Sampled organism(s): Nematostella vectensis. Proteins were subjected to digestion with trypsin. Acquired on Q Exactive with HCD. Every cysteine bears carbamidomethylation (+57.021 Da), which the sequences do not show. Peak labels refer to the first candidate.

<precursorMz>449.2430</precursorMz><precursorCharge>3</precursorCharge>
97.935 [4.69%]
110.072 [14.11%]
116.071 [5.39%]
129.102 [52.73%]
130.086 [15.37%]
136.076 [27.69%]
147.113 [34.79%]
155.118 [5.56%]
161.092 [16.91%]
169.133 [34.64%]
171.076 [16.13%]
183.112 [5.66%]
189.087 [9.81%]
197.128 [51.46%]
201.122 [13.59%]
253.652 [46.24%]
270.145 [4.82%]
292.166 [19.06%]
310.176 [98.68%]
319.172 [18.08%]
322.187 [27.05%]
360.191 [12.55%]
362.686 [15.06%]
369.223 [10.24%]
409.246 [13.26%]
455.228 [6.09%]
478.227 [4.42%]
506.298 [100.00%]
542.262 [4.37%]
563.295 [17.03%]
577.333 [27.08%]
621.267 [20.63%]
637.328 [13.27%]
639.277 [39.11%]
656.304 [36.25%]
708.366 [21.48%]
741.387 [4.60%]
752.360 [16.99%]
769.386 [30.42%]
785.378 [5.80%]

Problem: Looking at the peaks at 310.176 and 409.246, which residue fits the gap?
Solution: The gap equals 99.070 and corresponds to valine (V), which has a residue mass of 99.068.

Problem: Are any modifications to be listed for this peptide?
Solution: No.

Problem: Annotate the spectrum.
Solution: 147.113 [y1 +K]; 310.176 [y2 +Y]; 409.246 [y3 +V]; 506.298 [y4 +P]; 253.652 [y4^2]; 577.333 [y5 +A]; 292.166 [b2 +KY]; 455.228 [b3 +Y]; 542.262 [b4 +S]; 656.304 [b5 +N]; 769.386 [b6 +L]; 129.102 [y1-H2O]; 130.086 [y1-NH3]; 639.277 [b5-NH3]; 752.360 [b6-NH3]; 169.133 [internal-PV-CO]; 197.128 [internal-PV]; 360.191 [internal-PVY]; 478.227 [internal-YSNL]; 136.076 [immonium Y]

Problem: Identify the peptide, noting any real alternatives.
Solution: KYYSNLAPVYK
ID confidence: high

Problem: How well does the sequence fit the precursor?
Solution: Against the calculated m/z of 449.2432, the error is -0.5 ppm.

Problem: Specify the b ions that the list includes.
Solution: b2, b3, b4, b5 and b6.